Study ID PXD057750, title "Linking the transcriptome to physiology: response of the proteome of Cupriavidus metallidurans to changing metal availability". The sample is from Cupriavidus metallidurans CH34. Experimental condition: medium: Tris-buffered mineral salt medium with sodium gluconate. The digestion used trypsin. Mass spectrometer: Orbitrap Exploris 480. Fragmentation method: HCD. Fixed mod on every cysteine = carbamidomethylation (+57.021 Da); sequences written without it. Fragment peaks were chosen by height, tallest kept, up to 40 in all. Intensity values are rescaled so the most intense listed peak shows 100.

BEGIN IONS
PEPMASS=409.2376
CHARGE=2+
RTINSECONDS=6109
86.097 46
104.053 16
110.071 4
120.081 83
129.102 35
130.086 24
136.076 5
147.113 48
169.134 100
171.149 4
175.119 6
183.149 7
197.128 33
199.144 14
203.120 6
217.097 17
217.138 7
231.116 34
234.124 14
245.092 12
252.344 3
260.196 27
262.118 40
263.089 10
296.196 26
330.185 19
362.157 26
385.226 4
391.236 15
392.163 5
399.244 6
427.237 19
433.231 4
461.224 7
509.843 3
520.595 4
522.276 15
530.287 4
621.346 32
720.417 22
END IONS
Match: PVVMMIK
Certainty: near certain, 99%
Alternative assignments: none
Mods: none
Chemical formula: C37H68N8O8S2
Calculated mass: 816.4602 Da
Explained intensity: 73%
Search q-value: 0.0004
Source protein: enoyl-CoA hydratase (paaF, Q1LIJ2)
Precursor neutral mass: 816.461 Da
Specificity: one end was not made by the enzyme
Order not fixed by the main ion series: none
Matched peaks: Imm-L/I (86.097) | Imm-M (104.053) | y1-H2O (129.102) | y1-NH3 (130.086) | y1 (147.113) | a2 (169.134) | VV-CO internal (171.149) | b2 (197.128) | VV internal (199.144) | VM-CO internal (203.120) | VM internal (231.116) | y2 (260.196) | MM internal (263.089) | b3 (296.196) | VVM internal (330.185) | VMM internal (362.157) | y3 (391.236) | a4 (399.244) | b4 (427.237) | VVMM internal (461.224) | y4 (522.276) | y5 (621.346) | y6 (720.417)